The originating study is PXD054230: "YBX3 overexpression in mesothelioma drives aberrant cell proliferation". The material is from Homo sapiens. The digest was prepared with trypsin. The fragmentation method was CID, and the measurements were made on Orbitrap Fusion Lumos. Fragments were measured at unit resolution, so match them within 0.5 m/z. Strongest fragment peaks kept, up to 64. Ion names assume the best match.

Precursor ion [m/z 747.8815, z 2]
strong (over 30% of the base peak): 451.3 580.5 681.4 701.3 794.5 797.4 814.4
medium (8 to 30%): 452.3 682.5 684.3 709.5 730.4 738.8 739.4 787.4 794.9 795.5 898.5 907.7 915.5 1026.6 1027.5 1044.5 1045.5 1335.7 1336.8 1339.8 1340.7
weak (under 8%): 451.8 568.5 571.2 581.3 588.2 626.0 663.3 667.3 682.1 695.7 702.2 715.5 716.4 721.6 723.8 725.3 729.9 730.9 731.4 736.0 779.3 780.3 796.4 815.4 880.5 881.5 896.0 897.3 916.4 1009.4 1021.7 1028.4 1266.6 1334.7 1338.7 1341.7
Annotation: {"y1 +K[+304.2071]": 451.3, "y2 +E": 580.5, "y3 +T": 681.4, "y4 +L": 794.5, "y5 +L": 907.7, "y6 +N": 1021.7, "y7^2 +N": 568.5, "y8^2 +D": 626.0, "b5": 588.2, "b6 +L": 701.3, "b7 +L": 814.4, "b8 +T": 915.5, "b9 +E": 1044.5, "b5-NH3": 571.2, "b6-NH3": 684.3, "b7-NH3": 797.4, "b8-NH3": 898.5, "b9-H2O": 1026.6, "b9-NH3": 1027.5, "p-H2O^2": 738.8, "y2 isotope": 581.3, "b6 isotope": 702.2, "b7 isotope": 815.4, "b8 isotope": 916.4, "b9-NH3 isotope": 1028.4, "b9 isotope": 1045.5}
Suggested sequence: DEDNNLLTEK[+304.2071] [0.99]
Modified residues: a TMTpro tag on K10
Molecular formula: C56[13C]7H104N14[15N]2O25
Share of listed intensity explained: 66%
Bonds covered: 8 of 9
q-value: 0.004
Protein: SPARC (SPARC, P09486)
Residues: 182-191
Order not shown by the fragments: D1-E2